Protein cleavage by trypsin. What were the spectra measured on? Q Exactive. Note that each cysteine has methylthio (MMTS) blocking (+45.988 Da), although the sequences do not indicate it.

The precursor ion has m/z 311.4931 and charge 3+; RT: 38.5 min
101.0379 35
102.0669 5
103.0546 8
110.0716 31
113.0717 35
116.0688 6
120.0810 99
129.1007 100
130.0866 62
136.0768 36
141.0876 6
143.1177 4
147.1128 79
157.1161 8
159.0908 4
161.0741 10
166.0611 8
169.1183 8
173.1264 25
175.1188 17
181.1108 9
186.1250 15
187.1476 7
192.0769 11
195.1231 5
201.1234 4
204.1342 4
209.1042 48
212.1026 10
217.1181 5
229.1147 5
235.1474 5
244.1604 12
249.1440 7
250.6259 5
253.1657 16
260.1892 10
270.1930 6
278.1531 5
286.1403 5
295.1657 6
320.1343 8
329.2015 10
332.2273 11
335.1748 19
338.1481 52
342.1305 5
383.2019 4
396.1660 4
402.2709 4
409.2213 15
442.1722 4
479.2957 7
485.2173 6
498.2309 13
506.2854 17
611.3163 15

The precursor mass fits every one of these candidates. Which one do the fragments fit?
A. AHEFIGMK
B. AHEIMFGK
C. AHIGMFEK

Which one? A, AHEFIGMK. Matches (b and y ions) = 6 for A, 4 for B and 2 for C.

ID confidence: very high, 98%
Peak identities: 110.07 = immonium H | 120.08 = immonium F | 130.09 = y1-NH3 | 147.11 = y1 | 181.11 = a2 | 209.10 = b2 | 278.15 = y2 | 320.13 = b3-H2O | 335.17 = y3 | 338.15 = b3 | 485.22 = b4